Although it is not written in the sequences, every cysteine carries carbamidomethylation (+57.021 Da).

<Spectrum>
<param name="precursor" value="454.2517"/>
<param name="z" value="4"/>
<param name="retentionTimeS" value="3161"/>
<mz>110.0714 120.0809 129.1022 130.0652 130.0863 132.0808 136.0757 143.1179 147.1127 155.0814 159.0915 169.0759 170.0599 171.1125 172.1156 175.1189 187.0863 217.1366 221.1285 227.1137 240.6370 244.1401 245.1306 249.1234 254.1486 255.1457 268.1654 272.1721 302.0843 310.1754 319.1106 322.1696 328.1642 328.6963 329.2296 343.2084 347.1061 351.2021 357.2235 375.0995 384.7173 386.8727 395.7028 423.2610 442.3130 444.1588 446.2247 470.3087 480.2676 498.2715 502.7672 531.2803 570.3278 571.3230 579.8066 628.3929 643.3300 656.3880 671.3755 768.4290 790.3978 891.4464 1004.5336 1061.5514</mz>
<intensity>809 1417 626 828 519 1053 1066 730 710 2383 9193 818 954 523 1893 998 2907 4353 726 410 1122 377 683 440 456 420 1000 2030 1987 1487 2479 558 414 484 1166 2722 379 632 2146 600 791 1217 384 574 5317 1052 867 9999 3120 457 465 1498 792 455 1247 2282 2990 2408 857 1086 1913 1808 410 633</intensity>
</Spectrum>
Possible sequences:
  RSLLWPGLTFYHAPR (firm)
Molecular formula: C87H128N24O19
Theoretical neutral mass: 1812.9788 Da
Explained intensity: 69%
Protein match: Radial spoke head protein 9 homolog (RSPH9, Q9H1X1)
Location: 240-254
Explained peaks: 175.1189 -> y1 +R, 272.1721 -> y2 +P, 343.2084 -> y3 +A, 480.2676 -> y4 +H, 240.6370 -> y4^2+, 643.3300 -> y5 +Y, 322.1696 -> y5^2+, 790.3978 -> y6 +F, 395.7028 -> y6^2+, 891.4464 -> y7 +T, 446.2247 -> y7^2+, 1004.5336 -> y8 +L, 502.7672 -> y8^2+, 1061.5514 -> y9 +G, 531.2803 -> y9^2+, 579.8066 -> y10^2+ +P, 386.8727 -> y10^3+, 244.1401 -> b2 +RS, 357.2235 -> b3 +L, 470.3087 -> b4 +L, 656.3880 -> b5 +W, 328.6963 -> b5^2+, 255.1457 -> y2-17, 227.1137 -> b2-17, 329.2296 -> a3, 442.3130 -> a4, 628.3929 -> a5, 143.1179 -> int(GL-28), 155.0814 -> int(PG), 171.1125 -> int(GL), 221.1285 -> int(TF-28), 249.1234 -> int(TF), 268.1654 -> int(PGL), 110.0714 -> immonium H, 120.0809 -> immonium F, 136.0757 -> immonium Y, 159.0915 -> immonium W

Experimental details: Sample organism: Homo sapiens. Acquired with HCD fragmentation.